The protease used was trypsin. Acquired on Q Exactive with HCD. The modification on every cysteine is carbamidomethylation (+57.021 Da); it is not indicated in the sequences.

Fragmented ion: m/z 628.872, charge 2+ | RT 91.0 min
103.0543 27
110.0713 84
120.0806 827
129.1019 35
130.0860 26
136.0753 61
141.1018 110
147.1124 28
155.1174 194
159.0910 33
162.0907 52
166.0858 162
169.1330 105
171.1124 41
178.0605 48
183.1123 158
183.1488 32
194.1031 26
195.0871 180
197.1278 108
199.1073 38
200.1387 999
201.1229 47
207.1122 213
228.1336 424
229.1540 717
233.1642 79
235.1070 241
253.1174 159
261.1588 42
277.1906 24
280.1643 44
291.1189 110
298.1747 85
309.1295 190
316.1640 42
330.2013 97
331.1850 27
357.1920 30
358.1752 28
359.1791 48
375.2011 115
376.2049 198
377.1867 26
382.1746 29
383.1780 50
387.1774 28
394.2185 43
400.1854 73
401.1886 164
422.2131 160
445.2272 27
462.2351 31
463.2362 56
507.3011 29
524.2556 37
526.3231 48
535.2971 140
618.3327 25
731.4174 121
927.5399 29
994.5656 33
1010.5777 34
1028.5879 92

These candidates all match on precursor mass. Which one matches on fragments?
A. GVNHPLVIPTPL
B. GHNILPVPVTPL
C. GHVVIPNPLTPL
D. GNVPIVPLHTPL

B, sequence GHNILPVPVTPL. Series b and y, matched ions: 5 for A, 10 for B, 5 for C and 4 for D.

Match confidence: 99%
Ions assigned: {"H immonium": 110.0713, "b2": 195.0871, "y2": 229.1540, "internal PVT-H2O": 280.1643, "b3-H2O": 291.1189, "internal PVT": 298.1747, "b3": 309.1295, "y3": 330.2013, "a4": 394.2185, "b4": 422.2131, "a5": 507.3011, "y5": 526.3231, "b5": 535.2971, "b7": 731.4174, "b9": 927.5399, "b10-H2O": 1010.5777, "b10": 1028.5879}